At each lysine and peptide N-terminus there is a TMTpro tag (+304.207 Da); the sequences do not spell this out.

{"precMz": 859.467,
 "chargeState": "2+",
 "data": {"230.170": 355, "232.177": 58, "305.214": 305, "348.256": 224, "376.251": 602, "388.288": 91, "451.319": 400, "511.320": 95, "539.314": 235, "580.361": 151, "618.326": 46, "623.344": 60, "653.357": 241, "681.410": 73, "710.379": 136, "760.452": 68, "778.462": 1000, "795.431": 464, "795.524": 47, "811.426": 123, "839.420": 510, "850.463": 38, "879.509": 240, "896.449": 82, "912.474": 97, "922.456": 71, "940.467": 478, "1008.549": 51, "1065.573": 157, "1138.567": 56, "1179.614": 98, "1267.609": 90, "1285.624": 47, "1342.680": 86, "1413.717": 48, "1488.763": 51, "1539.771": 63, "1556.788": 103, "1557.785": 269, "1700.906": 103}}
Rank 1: AYNGETPTEK (confidence 99%)
Modifications: only the fixed ones | Elemental formula: C63[13C]14H122N14[15N]4O25 | Share of listed intensity explained: 75% | Bond coverage: 9 of 9 | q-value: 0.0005 | Protein: Peroxiredoxin-6 (Prdx6, O08709) | Position in protein: 88-97 | Organism: Mus musculus | Precursor neutral mass: 1716.919 Da | Cleavage: one end was not made by the enzyme | Order not shown by the fragments: none
Fragment ions: {"305.21": "cleaved tag", "348.26": "a1", "376.25": "b1", "451.32": "y1", "511.32": "a2", "539.31": "b2", "580.36": "y2", "653.36": "b3", "681.41": "y3", "710.38": "b4", "760.45": "y4-18", "778.46": "y4", "811.43": "a5", "839.42": "b5", "850.46": "precursor-18^2", "879.51": "y5", "912.47": "a6", "922.46": "b6-18", "940.47": "b6", "1008.55": "y6", "1065.57": "y7", "1138.57": "b8", "1179.61": "y8", "1267.61": "b9", "1342.68": "y9"}

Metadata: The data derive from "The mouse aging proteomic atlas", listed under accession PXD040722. Origin (species): Mus musculus. Peptides were produced with trypsin as the protease. Spectra from Orbitrap Fusion Lumos.